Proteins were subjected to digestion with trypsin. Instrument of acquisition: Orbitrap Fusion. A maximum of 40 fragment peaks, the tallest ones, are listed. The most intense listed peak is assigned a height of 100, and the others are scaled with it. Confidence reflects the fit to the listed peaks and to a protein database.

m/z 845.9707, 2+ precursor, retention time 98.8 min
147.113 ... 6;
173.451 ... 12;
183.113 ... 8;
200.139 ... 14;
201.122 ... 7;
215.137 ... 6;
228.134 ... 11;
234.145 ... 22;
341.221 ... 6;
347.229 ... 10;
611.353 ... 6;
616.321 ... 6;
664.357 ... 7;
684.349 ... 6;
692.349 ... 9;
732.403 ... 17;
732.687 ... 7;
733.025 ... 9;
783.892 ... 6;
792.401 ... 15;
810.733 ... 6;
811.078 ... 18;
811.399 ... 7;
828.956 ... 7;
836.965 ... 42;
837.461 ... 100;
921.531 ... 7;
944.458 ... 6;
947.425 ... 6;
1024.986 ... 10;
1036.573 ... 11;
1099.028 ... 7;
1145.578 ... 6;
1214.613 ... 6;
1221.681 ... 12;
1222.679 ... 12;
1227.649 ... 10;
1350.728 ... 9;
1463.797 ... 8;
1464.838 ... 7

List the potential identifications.
QVLEGKDFSINIISK (0.99)

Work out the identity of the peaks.
147.11: y1
183.11: int. SI-H2O
200.14: a2
201.12: int. SI
228.13: b2
234.15: y2
341.22: b3
347.23: y3
611.35: y11 2+
616.32: b11 2+
664.36: b12-NH3 2+
732.40: y13 2+
836.97: prec-H2O 2+
837.46: prec-NH3 2+
921.53: y8
1036.57: y9
1214.61: b11-NH3
1221.68: y11
1222.68: y11 M+1
1350.73: y12
1463.80: y13

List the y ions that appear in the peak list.
y1, y2, y3, y8, y9, y11, y12 and y13.